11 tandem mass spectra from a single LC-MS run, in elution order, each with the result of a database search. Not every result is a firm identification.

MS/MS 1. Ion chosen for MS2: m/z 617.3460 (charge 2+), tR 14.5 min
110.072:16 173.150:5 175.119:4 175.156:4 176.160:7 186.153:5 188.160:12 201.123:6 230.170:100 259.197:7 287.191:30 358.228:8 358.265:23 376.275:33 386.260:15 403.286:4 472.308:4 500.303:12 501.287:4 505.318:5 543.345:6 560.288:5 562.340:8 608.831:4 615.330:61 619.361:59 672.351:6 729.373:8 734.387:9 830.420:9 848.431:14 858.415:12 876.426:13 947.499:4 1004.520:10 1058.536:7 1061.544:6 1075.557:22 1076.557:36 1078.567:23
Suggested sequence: [TMT6plex]-GVNN[Deamidated]GGEK[TMT6plex] [confident]
Peak labels:
110.072 16 unassigned
173.150 5 unassigned
175.119 4 unassigned
175.156 4 unassigned
176.160 7 unassigned
186.153 5 unassigned
188.160 12 unassigned
201.123 6 unassigned
230.170 100 intact tag
259.197 7 a1
287.191 30 b1
358.228 8 unassigned
358.265 23 a2
376.275 33 y1
386.260 15 b2
403.286 4 unassigned
472.308 4 a3
500.303 12 b3
501.287 4 unassigned
505.318 5 y2
543.345 6 unassigned
560.288 5 unassigned
562.340 8 y3
608.831 4 precursor-NH3 2+
615.330 61 b4
619.361 59 y4
672.351 6 b5
729.373 8 b6
734.387 9 y5
830.420 9 y6-H2O
848.431 14 y6
858.415 12 b7
876.426 13 unassigned
947.499 4 y7
1004.520 10 unassigned
1058.536 7 unassigned
1061.544 6 unassigned
1075.557 22 unassigned
1076.557 36 unassigned
1078.567 23 unassigned

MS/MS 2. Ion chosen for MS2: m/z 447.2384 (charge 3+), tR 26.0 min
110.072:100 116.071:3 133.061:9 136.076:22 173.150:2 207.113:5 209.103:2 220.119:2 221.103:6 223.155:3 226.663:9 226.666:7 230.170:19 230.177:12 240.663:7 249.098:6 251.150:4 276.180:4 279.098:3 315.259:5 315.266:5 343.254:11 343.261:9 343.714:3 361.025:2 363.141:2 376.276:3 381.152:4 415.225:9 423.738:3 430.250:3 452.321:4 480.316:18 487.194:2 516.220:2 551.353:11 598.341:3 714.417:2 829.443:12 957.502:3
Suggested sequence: [TMT6plex]-LHAYDQHLN [confident]
Peak labels:
110.072 100 imm H
116.071 3 unassigned
133.061 9 y1
136.076 22 imm Y
173.150 2 unassigned
207.113 5 unassigned
209.103 2 int. HA
220.119 2 unassigned
221.103 6 unassigned
223.155 3 int. HL-CO
226.663 9 unassigned
226.666 7 unassigned
230.170 19 intact tag
230.177 12 unassigned
240.663 7 b2 2+
249.098 6 unassigned
251.150 4 int. HL
276.180 4 b3 2+
279.098 3 int. YD
315.259 5 a1
315.266 5 unassigned
343.254 11 b1
343.261 9 unassigned
343.714 3 unassigned
361.025 2 unassigned
363.141 2 unassigned
376.276 3 unassigned
381.152 4 int. DQH
415.225 9 b5 2+
423.738 3 unassigned
430.250 3 unassigned
452.321 4 a2
480.316 18 b2
487.194 2 int. HAYD
516.220 2 unassigned
551.353 11 b3
598.341 3 unassigned
714.417 2 b4
829.443 12 b5
957.502 3 b6

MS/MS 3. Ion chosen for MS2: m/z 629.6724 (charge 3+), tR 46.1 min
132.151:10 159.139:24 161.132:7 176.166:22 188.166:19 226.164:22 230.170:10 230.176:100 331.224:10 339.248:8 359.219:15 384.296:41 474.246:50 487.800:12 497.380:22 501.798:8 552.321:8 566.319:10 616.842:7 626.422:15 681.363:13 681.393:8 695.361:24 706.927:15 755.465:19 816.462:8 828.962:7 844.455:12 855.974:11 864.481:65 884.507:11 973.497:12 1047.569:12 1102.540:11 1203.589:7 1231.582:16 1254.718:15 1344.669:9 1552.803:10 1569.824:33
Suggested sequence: [TMT6plex]-SEAHTADGISIRFPR isolated at M+1 [possible]
Peak labels:
132.151 10 unassigned
159.139 24 unassigned
161.132 7 unassigned
176.166 22 unassigned
188.166 19 unassigned
226.164 22 unassigned
230.170 10 intact tag
230.176 100 unassigned
331.224 10 unassigned
339.248 8 unassigned
359.219 15 unassigned
384.296 41 unassigned
474.246 50 unassigned
487.800 12 unassigned
497.380 22 unassigned
501.798 8 unassigned
552.321 8 unassigned
566.319 10 y10 2+
616.842 7 y11 2+
626.422 15 unassigned
681.363 13 unassigned
681.393 8 unassigned
695.361 24 unassigned
706.927 15 unassigned
755.465 19 unassigned
816.462 8 unassigned
828.962 7 unassigned
844.455 12 unassigned
855.974 11 unassigned
864.481 65 unassigned
884.507 11 unassigned
973.497 12 unassigned
1047.569 12 unassigned
1102.540 11 unassigned
1203.589 7 unassigned
1231.582 16 unassigned
1254.718 15 unassigned
1344.669 9 unassigned
1552.803 10 y14-NH3
1569.824 33 y14

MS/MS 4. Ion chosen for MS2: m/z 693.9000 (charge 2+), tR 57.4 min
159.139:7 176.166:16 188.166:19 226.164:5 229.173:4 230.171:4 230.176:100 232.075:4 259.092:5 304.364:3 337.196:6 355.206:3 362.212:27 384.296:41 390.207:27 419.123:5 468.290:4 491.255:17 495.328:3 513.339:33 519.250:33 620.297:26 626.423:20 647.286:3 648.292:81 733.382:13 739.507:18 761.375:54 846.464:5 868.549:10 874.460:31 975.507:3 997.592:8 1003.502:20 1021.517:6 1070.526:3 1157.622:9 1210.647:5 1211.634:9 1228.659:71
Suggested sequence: [TMT6plex]-C[Carbamidomethyl]EEILHK[TMT6plex] [probable]
Peak labels:
159.139 7 unassigned
176.166 16 unassigned
188.166 19 unassigned
226.164 5 unassigned
229.173 4 unassigned
230.171 4 intact tag
230.176 100 unassigned
232.075 4 unassigned
259.092 5 int. EE
304.364 3 unassigned
337.196 6 unassigned
355.206 3 unassigned
362.212 27 a1
384.296 41 unassigned
390.207 27 b1
419.123 5 unassigned
468.290 4 unassigned
491.255 17 a2
495.328 3 y2-H2O
513.339 33 y2
519.250 33 b2
620.297 26 a3
626.423 20 y3
647.286 3 unassigned
648.292 81 b3
733.382 13 a4
739.507 18 y4
761.375 54 b4
846.464 5 a5
868.549 10 y5
874.460 31 b5
975.507 3 unassigned
997.592 8 y6
1003.502 20 unassigned
1021.517 6 unassigned
1070.526 3 unassigned
1157.622 9 unassigned
1210.647 5 unassigned
1211.634 9 unassigned
1228.659 71 unassigned

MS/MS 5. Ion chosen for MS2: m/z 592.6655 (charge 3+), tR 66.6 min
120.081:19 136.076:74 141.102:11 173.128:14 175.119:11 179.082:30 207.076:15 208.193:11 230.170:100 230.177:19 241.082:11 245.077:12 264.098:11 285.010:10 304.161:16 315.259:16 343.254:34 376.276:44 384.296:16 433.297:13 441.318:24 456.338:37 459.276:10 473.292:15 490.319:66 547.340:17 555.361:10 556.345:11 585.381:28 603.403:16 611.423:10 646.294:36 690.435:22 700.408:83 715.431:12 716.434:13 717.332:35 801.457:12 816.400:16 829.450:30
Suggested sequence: [TMT6plex]-IIEDQ[Deamidated]QESLNK[TMT6plex] [confident]
Peak labels:
120.081 19 unassigned
136.076 74 unassigned
141.102 11 unassigned
173.128 14 unassigned
175.119 11 unassigned
179.082 30 unassigned
207.076 15 unassigned
208.193 11 unassigned
230.170 100 intact tag
230.177 19 unassigned
241.082 11 unassigned
245.077 12 int. ED
264.098 11 unassigned
285.010 10 unassigned
304.161 16 unassigned
315.259 16 a1
343.254 34 b1
376.276 44 y1
384.296 16 unassigned
433.297 13 unassigned
441.318 24 unassigned
456.338 37 b2
459.276 10 unassigned
473.292 15 y2-NH3
490.319 66 y2
547.340 17 unassigned
555.361 10 unassigned
556.345 11 unassigned
585.381 28 b3
603.403 16 y3
611.423 10 unassigned
646.294 36 unassigned
690.435 22 y4
700.408 83 b4
715.431 12 unassigned
716.434 13 unassigned
717.332 35 unassigned
801.457 12 a5
816.400 16 unassigned
829.450 30 b5

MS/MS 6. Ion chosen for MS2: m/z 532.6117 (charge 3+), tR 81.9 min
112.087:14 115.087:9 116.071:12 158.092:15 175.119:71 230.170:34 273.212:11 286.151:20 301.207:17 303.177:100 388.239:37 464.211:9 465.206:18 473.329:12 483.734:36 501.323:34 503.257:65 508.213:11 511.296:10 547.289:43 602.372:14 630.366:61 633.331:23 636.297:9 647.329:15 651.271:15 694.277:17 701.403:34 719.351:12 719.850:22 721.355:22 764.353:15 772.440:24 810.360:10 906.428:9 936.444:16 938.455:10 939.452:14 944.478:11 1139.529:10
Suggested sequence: unassigned

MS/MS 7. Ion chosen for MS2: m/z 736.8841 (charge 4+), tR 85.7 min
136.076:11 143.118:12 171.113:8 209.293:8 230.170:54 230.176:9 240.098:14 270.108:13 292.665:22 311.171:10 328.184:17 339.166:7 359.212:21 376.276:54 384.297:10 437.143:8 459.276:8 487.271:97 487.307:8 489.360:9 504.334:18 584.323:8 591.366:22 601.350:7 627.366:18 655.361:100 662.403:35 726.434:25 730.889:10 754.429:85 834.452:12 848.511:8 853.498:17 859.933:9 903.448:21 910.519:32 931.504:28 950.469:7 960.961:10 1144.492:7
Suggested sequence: [TMT6plex]-EQPAVVGLDSEEMERLPGDASQK[TMT6plex] isolated at M+1 [confident]
Peak labels:
136.076 11 unassigned
143.118 12 int. AV-CO
171.113 8 int. AV
209.293 8 unassigned
230.170 54 intact tag
230.176 9 unassigned
240.098 14 unassigned
270.108 13 int. PGD
292.665 22 unassigned
311.171 10 unassigned
328.184 17 unassigned
339.166 7 unassigned
359.212 21 b1
376.276 54 y1
384.297 10 unassigned
437.143 8 unassigned
459.276 8 a2
487.271 97 b2
487.307 8 y2-NH3
489.360 9 unassigned
504.334 18 y2
584.323 8 b3
591.366 22 y3
601.350 7 unassigned
627.366 18 a4
655.361 100 b4
662.403 35 y4
726.434 25 a5
730.889 10 y11 2+
754.429 85 b5
834.452 12 y6
848.511 8 unassigned
853.498 17 b6
859.933 9 y13 2+
903.448 21 y14 2+
910.519 32 b7
931.504 28 y7
950.469 7 b15 2+
960.961 10 y15 2+
1144.492 7 unassigned

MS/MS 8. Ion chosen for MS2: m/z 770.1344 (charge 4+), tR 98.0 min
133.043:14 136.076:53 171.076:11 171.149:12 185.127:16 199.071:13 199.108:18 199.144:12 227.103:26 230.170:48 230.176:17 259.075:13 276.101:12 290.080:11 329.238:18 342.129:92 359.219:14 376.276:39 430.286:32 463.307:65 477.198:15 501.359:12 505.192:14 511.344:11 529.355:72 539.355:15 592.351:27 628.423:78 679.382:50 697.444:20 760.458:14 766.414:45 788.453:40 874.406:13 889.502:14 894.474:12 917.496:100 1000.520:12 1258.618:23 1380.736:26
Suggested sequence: [TMT6plex]-VTVVC[Carbamidomethyl]EPEDYVVVSTEM[Oxidation]QSSESK[TMT6plex] isolated at M+1 [confident]
Peak labels:
133.043 14 imm C(cam)
136.076 53 imm Y
171.076 11 unassigned
171.149 12 int. VV-CO
185.127 16 unassigned
199.071 13 unassigned
199.108 18 int. EP-CO
199.144 12 int. VV
227.103 26 int. EP
230.170 48 intact tag
230.176 17 unassigned
259.075 13 unassigned
276.101 12 int. M[Oxidation]Q
290.080 11 int. C[Carbamidomethyl]E
329.238 18 b1
342.129 92 int. PED
359.219 14 unassigned
376.276 39 y1
430.286 32 b2
463.307 65 y2
477.198 15 unassigned
501.359 12 a3
505.192 14 int. PEDY
511.344 11 b3-H2O
529.355 72 b3
539.355 15 unassigned
592.351 27 y3
628.423 78 b4
679.382 50 y4
697.444 20 unassigned
760.458 14 a5
766.414 45 y5
788.453 40 b5
874.406 13 unassigned
889.502 14 a6
894.474 12 y6
917.496 100 b6
1000.520 12 unassigned
1258.618 23 b9
1380.736 26 unassigned

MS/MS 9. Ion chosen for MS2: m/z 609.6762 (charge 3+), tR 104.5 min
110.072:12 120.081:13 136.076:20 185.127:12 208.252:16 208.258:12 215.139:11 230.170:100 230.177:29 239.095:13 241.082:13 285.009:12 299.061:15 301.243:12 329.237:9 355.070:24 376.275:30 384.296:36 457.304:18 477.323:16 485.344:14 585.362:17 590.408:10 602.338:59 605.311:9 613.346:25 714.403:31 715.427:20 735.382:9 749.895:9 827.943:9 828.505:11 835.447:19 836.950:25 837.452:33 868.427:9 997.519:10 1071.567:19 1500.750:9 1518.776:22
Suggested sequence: [TMT6plex]-VGTDLLEEEITK[TMT6plex] plus a sodium ion in place of a proton (+21.982 Da), site not determined [probable]
Peak labels:
110.072 12 unassigned
120.081 13 unassigned
136.076 20 unassigned
185.127 12 unassigned
208.252 16 unassigned
208.258 12 unassigned
215.139 11 unassigned
230.170 100 intact tag
230.177 29 unassigned
239.095 13 unassigned
241.082 13 unassigned
285.009 12 unassigned
299.061 15 unassigned
301.243 12 a1
329.237 9 b1
355.070 24 unassigned
376.275 30 y1
384.296 36 unassigned
457.304 18 unassigned
477.323 16 y2
485.344 14 unassigned
585.362 17 unassigned
590.408 10 y3
602.338 59 b4
605.311 9 unassigned
613.346 25 y8 2+
714.403 31 unassigned
715.427 20 b5
735.382 9 unassigned
749.895 9 y11 2+
827.943 9 unassigned
828.505 11 b6
835.447 19 unassigned
836.950 25 unassigned
837.452 33 unassigned
868.427 9 unassigned
997.519 10 unassigned
1071.567 19 unassigned
1500.750 9 unassigned
1518.776 22 unassigned

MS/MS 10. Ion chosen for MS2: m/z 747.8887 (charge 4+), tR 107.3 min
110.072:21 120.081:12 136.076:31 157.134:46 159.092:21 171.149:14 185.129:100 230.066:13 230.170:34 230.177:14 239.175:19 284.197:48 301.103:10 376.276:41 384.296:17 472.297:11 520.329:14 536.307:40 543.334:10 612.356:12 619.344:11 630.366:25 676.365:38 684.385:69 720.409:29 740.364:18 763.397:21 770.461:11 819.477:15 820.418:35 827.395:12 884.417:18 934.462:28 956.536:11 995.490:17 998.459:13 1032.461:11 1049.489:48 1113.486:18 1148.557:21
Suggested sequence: [TMT6plex]-LEASYSDSPPGEEDLLVHVAEGSK[TMT6plex] isolated at M+1 [probable]
Peak labels:
110.072 21 imm H
120.081 12 unassigned
136.076 31 imm Y
157.134 46 unassigned
159.092 21 unassigned
171.149 14 unassigned
185.129 100 unassigned
230.066 13 unassigned
230.170 34 intact tag
230.177 14 unassigned
239.175 19 unassigned
284.197 48 unassigned
301.103 10 unassigned
376.276 41 y1
384.296 17 unassigned
472.297 11 b2
520.329 14 y3
536.307 40 unassigned
543.334 10 b3
612.356 12 b4-H2O
619.344 11 unassigned
630.366 25 b4
676.365 38 unassigned
684.385 69 unassigned
720.409 29 y5
740.364 18 unassigned
763.397 21 unassigned
770.461 11 unassigned
819.477 15 y6
820.418 35 unassigned
827.395 12 unassigned
884.417 18 unassigned
934.462 28 unassigned
956.536 11 y7
995.490 17 b7
998.459 13 unassigned
1032.461 11 unassigned
1049.489 48 unassigned
1113.486 18 unassigned
1148.557 21 unassigned

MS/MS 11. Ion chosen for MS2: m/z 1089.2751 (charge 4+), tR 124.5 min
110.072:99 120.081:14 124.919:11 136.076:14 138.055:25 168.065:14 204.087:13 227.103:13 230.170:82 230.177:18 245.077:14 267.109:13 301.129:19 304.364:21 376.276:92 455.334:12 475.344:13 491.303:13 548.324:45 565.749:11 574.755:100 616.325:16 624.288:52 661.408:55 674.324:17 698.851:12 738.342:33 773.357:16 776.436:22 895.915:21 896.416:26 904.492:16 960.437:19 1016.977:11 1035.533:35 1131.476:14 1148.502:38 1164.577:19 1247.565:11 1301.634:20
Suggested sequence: [TMT6plex]-RDDSNESDVVESLDEIYHTGTFAQIHEMQDLGDK[TMT6plex] isolated at M+2 [probable]
Peak labels:
110.072 99 imm H
120.081 14 imm F
124.919 11 unassigned
136.076 14 imm Y
138.055 25 unassigned
168.065 14 unassigned
204.087 13 unassigned
227.103 13 unassigned
230.170 82 intact tag
230.177 18 unassigned
245.077 14 int. DE
267.109 13 int. HE
301.129 19 int. YH
304.364 21 unassigned
376.276 92 y1
455.334 12 unassigned
475.344 13 unassigned
491.303 13 y2
548.324 45 y3
565.749 11 b8-H2O 2+
574.755 100 b8 2+
616.325 16 b3
624.288 52 b9 2+
661.408 55 y4
674.324 17 unassigned
698.851 12 y10-H2O 2+
738.342 33 b11 2+
773.357 16 unassigned
776.436 22 y5
895.915 21 b14 2+
896.416 26 b14 2+ isotope
904.492 16 y6
960.437 19 b15 2+
1016.977 11 b16 2+
1035.533 35 y7
1131.476 14 b8-NH3
1148.502 38 b8
1164.577 19 y8
1247.565 11 b9
1301.634 20 y9

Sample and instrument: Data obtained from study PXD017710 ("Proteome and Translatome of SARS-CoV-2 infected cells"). Taxonomy: Homo sapiens. Recorded for this sample: run type: fraction series; material: cells; fraction: 2. The digesting enzyme was trypsin. Data were collected with HCD fragmentation on Q Exactive HF.